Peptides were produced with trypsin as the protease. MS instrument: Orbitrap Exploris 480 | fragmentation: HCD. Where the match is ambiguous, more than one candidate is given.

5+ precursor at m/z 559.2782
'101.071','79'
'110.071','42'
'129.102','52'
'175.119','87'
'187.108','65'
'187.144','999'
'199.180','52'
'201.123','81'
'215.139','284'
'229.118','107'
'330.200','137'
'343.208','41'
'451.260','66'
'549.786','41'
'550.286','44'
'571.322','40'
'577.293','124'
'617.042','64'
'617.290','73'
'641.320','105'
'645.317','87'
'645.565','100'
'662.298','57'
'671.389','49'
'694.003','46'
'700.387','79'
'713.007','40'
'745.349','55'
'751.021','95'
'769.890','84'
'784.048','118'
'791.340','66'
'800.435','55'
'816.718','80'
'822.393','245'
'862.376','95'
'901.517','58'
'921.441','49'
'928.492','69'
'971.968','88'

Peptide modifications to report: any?
None to report.

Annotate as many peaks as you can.
imm Q (101.07); imm H (110.07); y(1) (175.12); a(2) (187.14); b(2) (215.14); internal-ID (229.12); y(5)^2+ (330.20); y(9)^2+ (577.29); y(10)^2+ (641.32); y(18)^3+ (694.00); y(19)^3+ (713.01); y(20)^3+ (751.02); y(13)^2+ (769.89); y(21)^3+ (784.05); y(22)^3+ (822.39); y(16)^2+ (921.44); y(17)^2+ (971.97)

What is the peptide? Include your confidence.
  TLIDVNGHTDSTGSLQHNQDLSQRR | 99%
Likely interfering peptide: VTKEELLAEEEGEAK (3+), giving b(2) (201.12); y(6) (662.30); b(6) (700.39); y(7) (791.34); y(8) (862.38)